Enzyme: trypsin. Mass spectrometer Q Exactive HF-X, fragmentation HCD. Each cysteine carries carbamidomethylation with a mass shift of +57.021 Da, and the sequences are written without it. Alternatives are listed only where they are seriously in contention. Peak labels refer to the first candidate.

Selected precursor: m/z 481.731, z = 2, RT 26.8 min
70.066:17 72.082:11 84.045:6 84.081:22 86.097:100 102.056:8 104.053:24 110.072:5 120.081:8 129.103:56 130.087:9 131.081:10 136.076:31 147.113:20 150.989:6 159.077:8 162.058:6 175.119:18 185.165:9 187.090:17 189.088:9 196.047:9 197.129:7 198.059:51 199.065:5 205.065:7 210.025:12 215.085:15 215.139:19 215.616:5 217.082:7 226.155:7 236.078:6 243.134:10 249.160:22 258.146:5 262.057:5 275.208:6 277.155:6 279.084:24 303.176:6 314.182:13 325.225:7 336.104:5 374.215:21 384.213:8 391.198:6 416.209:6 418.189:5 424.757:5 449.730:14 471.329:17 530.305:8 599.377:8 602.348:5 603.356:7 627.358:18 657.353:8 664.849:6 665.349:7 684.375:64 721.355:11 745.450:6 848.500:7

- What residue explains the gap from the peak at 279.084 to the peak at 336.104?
  The match is glycine (G): gap 57.020, residue mass 57.021.

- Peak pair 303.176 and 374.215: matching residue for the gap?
  Gap of 71.039 observed, consistent with residue mass 71.037 for alanine (A).

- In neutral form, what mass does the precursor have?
  Take the m/z, subtract 1.00728, multiply what remains by 2, and you get 961.447 Da.

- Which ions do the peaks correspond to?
  - 175.12: y1
- 303.18: y3
- 374.22: y4
- 530.31: y6
- 627.36: y7
- 314.18: y7(2+)
- 684.38: y8
- 416.21: y9(2+)
- 279.08: b2
- 336.10: b3
- 384.21: y9-64(2+)
- 215.09: b2-64
- 449.73: parent-64(2+)
- 70.07: P immonium
- 72.08: V immonium
- 104.05: M immonium

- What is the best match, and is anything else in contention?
  MM[+15.9949]GPGVAAGR
Conf.: fairly confident
Could also be: M[+15.9949]MGPGVAAGR, doubtful
Same sequence; the site is what is uncertain.